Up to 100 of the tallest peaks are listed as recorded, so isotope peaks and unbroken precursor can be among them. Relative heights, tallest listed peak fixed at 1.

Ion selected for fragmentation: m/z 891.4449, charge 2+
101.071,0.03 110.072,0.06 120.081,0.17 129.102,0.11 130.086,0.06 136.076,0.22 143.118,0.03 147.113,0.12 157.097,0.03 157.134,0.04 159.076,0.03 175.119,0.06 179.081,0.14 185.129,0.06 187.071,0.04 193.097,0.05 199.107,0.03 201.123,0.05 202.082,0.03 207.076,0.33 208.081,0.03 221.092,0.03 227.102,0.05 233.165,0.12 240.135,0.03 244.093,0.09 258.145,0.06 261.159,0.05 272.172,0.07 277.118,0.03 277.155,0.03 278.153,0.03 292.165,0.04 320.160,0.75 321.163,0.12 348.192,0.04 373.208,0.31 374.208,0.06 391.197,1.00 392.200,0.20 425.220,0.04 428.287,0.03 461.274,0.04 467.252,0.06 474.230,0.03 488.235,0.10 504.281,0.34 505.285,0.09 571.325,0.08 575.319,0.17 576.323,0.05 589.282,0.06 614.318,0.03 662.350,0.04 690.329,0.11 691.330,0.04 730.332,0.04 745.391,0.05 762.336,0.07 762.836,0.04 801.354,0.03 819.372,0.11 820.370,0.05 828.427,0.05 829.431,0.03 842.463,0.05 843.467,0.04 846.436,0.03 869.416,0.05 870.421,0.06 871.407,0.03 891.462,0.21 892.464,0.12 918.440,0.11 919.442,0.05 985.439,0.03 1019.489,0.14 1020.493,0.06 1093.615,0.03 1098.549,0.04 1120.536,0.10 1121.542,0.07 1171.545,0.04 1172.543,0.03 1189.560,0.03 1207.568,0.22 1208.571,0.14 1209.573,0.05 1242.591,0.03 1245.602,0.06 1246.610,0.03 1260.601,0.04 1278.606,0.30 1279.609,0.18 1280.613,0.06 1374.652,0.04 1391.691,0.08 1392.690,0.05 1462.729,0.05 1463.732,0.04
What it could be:
1. [+43.0058]-YIAIASTTVETTDPEK (0.99)
PTMs: carbamylation on the N-terminus; Molecular formula: C77H124N18O30; Mass error: +1.2 ppm; Share of listed intensity explained: 74%; Bonds covered: 14 of 15; Protein: Rab GDP dissociation inhibitor alpha (GDI1, P31150); Position in protein: 349-364; Precursor neutral mass: 1780.875 Da
Interpreted peaks: 391.197: b3+ | 320.160: b2+ | 504.281: b4+ | 207.076: b1+ | 373.208: y3+ | 1278.606: y12+ | 1207.568: y11+ | 136.076: imm Y | 392.200: b3+ M+1 | 1279.609: y12+ M+1 | 575.319: b5+ | 179.081: a1+ | 1208.571: y11+ M+1 | 1019.489: y9+ | 147.113: y1+ | 321.163: b2+ M+1 | 819.372: y7+ | 918.440: y8+ | 690.329: y6+ | 129.102: y1-H2O+ | 488.235: y4+ | 1120.536: y10+ | 505.285: b4+ M+1 | 1391.691: y13+ | 1121.542: y10+ M+1 | 1280.613: y12+ M+2 | 1020.493: y9+ M+1 | 589.282: y5+ | 185.129: internal IA | 130.086: y1-NH3+ | 374.208: y3+ M+1 | 258.145: y2-H2O+ | 1462.729: y14+ | 227.102: internal PE | 201.123: internal TV | 1392.690: y13+ M+1 | 576.323: b5+ M+1 | 745.391: b7-H2O+ | 1209.573: y11+ M+2 | 919.442: y8+ M+1 | 820.370: y7+ M+1 | 1374.652: y13-NH3+ | 691.330: y6+ M+1 | 292.165: a2+ | 1463.732: y14+ M+1 | 157.134: internal IA-CO | 662.350: b6+ | 1260.601: y12-H2O+ | 208.081: b1+ M+1 | 199.107: internal PE-CO | 159.076: internal AS | 1189.560: y11-H2O+ | 846.436: b8-H2O+

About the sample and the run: Organism: Homo sapiens. Recorded for this sample: material: cell line; strain: KURAMOCHI. Proteolytic enzyme: trypsin. Which fragmentation method? HCD.